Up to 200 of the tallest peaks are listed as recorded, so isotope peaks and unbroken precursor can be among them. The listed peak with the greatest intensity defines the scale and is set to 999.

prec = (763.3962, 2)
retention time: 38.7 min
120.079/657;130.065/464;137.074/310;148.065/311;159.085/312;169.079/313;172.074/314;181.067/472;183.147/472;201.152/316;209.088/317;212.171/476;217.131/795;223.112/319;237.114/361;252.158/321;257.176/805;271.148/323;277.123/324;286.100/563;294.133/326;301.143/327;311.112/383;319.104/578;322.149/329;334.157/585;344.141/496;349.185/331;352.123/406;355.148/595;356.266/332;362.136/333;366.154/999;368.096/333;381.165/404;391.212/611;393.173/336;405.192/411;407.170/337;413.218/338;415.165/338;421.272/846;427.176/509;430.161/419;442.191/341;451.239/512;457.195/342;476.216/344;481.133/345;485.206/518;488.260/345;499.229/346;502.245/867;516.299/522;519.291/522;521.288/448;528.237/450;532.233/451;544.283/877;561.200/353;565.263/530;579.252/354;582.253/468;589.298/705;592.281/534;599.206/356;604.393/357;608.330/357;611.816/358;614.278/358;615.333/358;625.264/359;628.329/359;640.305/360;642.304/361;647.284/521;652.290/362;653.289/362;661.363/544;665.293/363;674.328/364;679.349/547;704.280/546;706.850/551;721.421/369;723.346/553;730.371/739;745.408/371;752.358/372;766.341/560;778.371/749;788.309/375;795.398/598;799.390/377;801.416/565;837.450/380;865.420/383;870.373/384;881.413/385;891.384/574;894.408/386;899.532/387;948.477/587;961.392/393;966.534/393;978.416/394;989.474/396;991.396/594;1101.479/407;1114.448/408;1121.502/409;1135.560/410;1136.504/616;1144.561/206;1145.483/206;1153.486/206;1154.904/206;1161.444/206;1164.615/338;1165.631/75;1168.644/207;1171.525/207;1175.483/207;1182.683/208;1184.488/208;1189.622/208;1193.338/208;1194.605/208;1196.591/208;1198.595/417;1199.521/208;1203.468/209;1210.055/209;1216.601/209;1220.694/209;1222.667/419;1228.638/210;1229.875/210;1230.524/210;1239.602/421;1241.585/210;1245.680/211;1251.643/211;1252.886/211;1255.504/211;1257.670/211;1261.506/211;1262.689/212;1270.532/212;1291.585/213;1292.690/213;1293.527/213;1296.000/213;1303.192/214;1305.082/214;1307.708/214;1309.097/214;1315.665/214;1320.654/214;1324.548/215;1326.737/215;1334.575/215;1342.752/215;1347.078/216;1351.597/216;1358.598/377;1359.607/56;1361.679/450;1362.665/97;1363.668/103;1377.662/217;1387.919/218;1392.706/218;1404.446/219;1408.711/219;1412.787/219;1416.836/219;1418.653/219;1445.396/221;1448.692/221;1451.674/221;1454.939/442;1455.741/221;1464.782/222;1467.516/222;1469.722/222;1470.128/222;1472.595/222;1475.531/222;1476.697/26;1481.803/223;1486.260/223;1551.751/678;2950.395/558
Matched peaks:
mz,ion
391.212,y3
519.291,y4
661.363,y6
1315.665,y11
706.850,y12++
544.283,b4
615.333,b5
778.371,b6
865.420,b7
1135.560,b10
1222.667,b11
611.816,b11++
1408.711,b12
502.245,y4-NH3
730.371,y7-H2O
894.408,y8-NH3
989.474,b9-H2O
183.147,a2
516.299,a4
120.079,imm. F
Potential peptides:
* LPFWAYSAAKSWV (firm)
Calculated mass: 1524.7765 Da; Precursor mass error: +0.9 ppm; Bonds covered: 10 of 12; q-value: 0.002; From protein: C-C chemokine receptor type 7 (CCR7, P32248); Location: 111-123; Species: Homo sapiens

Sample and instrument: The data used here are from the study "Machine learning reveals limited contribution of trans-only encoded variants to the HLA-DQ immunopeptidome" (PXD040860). Species sampled: Homo sapiens. Conditions of this sample: run type: fraction series; strain: IHW09093; material: HLA-homozygous B lymphoblastoid cells; medium: RPMI with 15% fetal bovine serum and sodium pyruvate; extract: HLA-DQ-bound peptides (SPVL3 antibody affinity eluate); fraction: RP-HPLC fraction 27. Which protease was used? None; the peptides were measured undigested. Mass spectrometer used: TripleTOF 5600.